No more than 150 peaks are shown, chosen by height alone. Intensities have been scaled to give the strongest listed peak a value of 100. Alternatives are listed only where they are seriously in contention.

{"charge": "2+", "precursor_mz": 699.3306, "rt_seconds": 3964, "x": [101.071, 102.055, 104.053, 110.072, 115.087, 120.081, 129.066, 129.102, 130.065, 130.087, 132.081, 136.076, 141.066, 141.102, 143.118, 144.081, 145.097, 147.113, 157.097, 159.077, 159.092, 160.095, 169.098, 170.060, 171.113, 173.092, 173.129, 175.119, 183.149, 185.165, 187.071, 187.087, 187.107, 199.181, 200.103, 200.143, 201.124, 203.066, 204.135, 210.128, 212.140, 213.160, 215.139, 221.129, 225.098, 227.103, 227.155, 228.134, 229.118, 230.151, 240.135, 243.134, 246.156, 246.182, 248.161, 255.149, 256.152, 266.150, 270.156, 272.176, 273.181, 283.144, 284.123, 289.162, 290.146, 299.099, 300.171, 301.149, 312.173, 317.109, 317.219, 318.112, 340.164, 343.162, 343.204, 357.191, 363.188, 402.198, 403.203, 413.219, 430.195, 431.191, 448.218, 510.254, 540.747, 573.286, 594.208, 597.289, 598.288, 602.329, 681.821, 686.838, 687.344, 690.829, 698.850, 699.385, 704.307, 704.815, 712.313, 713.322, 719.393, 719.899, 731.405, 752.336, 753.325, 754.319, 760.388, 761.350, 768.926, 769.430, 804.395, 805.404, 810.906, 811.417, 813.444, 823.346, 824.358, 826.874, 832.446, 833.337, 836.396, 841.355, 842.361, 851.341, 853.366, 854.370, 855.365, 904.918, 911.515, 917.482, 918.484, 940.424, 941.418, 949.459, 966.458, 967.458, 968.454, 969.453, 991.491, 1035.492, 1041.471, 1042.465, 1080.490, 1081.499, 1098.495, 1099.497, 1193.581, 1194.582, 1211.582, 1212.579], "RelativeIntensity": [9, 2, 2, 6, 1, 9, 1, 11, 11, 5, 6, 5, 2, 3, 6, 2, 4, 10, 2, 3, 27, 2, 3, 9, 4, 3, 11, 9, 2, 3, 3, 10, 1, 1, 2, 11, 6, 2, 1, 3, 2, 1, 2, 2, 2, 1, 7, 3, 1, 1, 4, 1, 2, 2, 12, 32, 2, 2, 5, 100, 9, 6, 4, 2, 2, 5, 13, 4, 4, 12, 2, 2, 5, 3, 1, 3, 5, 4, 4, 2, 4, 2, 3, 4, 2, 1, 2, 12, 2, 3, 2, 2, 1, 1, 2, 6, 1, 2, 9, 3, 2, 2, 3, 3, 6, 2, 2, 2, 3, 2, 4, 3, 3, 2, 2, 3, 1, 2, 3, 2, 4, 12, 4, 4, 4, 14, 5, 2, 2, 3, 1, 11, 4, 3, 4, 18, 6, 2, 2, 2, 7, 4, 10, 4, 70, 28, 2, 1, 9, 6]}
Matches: {"WIGTVEDSFDTK": "99%"}
PTMs: none | Calculated mass: 1396.6511 Da | Mass error: -3.2 ppm | Explained intensity: 52% | Bond coverage: 11 of 11 | Stretches of unproven order: none
Annotated peaks:
102.055,Imm-E
120.081,Imm-F
129.102,y_1-H2O+
130.087,y_1-NH3+
141.066,int(GT-H2O)
143.118,int(IG-CO)
147.113,y_1+
159.077,int(GT)
159.092,Imm-W
160.095,Imm-W iso1
171.113,int(IG)
173.129,int(TV-CO)
201.124,int(TV)
203.066,int(DS)
229.118,int(VE)
230.151,y_2-H2O+
248.161,y_2+
272.176,a_2+
273.181,a_2+ iso1
300.171,b_2+
357.191,b_3+
363.188,y_3+
510.254,y_4+
540.747,y_10-H2O++
597.289,y_5+
598.288,y_5+ iso1
690.829,prec-NH3++
712.313,y_6+
713.322,y_6+ iso1
823.346,y_7-H2O+
841.355,y_7+
842.361,y_7+ iso1
940.424,y_8+
1035.492,b_9+
1041.471,y_9+
1080.490,y_10-H2O+
1081.499,y_10-H2O+ iso1
1098.495,y_10+
1099.497,y_10+ iso1
1193.581,y_11-H2O+
1194.582,y_11-H2O+ iso1
1211.582,y_11+
1212.579,y_11+ iso1

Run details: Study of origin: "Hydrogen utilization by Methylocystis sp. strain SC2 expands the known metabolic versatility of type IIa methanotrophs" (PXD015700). The sample was obtained from Methylocystis hydrogenophila. Cell pellets lysed by sonication in 2% sodium deoxycholate with TCEP at 95 °C, alkylated with iodoacetamide, digested with LysC and trypsin, SDC removed with TFA, C18 desalted; label-free LC-MS/MS on Q Exactive. Sample details: strain: SC2; material: cells. Enzyme: trypsin. Measurements were performed with Q Exactive as the instrument.